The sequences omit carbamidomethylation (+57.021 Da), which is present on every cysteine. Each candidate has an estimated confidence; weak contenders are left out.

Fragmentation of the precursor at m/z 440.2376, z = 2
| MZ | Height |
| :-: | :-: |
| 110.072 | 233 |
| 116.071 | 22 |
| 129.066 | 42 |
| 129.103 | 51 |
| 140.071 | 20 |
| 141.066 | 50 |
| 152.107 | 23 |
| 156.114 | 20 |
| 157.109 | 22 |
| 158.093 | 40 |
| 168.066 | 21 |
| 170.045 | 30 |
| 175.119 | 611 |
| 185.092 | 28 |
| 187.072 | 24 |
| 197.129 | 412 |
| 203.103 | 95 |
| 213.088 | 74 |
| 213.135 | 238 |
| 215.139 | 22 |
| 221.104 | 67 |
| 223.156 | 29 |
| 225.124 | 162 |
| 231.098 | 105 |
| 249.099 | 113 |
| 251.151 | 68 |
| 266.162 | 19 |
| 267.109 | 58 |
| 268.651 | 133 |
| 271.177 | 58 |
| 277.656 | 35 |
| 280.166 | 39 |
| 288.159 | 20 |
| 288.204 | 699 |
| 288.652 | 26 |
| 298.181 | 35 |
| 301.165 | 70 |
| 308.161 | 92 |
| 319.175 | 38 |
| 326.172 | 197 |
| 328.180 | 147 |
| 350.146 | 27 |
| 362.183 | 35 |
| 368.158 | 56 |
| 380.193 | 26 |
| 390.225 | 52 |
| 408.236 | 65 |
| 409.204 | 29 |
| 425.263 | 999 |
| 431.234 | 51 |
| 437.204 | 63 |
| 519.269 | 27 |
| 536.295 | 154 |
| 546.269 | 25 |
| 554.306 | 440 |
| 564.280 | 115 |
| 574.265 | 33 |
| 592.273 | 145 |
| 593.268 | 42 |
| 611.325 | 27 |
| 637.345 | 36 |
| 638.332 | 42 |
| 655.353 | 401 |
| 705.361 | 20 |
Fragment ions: 175.12 [y_1 +R]; 288.20 [y_2 +L]; 425.26 [y_3 +H]; 554.31 [y_4 +E]; 277.66 [y_4^2]; 655.35 [y_5 +T]; 328.18 [y_5^2]; 225.12 [b_2 +(-17.03)-QL]; 326.17 [b_3 +T]; 592.27 [b_5 +EH]; 705.36 [b_6 +L]; 157.11 [y_1-18]; 158.09 [y_1-17]; 271.18 [y_2-17]; 408.24 [y_3-17]; 536.30 [y_4-18]; 268.65 [y_4-18^2]; 637.35 [y_5-18]; 638.33 [y_5-17]; 319.18 [y_5-18^2]; 308.16 [b_3-18]; 437.20 [b_4-18]; 574.27 [b_5-18]; 197.13 [a_2]; 564.28 [a_5]; 431.23 [precursor-18^2]; 203.10 [internal TE-28]; 213.09 [internal TE-18]; 215.14 [internal LT]; 223.16 [internal HL-28]; 231.10 [internal TE]; 249.10 [internal EH-18]; 251.15 [internal HL]; 267.11 [internal EH]; 350.15 [internal TEH-18]; 362.18 [internal EHL-18]; 368.16 [internal TEH]; 380.19 [internal EHL]; 110.07 [imm H]
Assignment: (-17.03)-QLTEHLR, probability 99%
Modified residues: cyclisation to pyroglutamate on the N-terminus; Molecular formula: C38H62N12O12; Calculated mass: 878.4610 Da; Error: -0.4 ppm; Intensity explained: 85%; Cleavages seen: 5 of 6; Measured neutral mass: 878.461 Da

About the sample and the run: Organism(s): Homo sapiens. For these spectra the fragmentation method was HCD.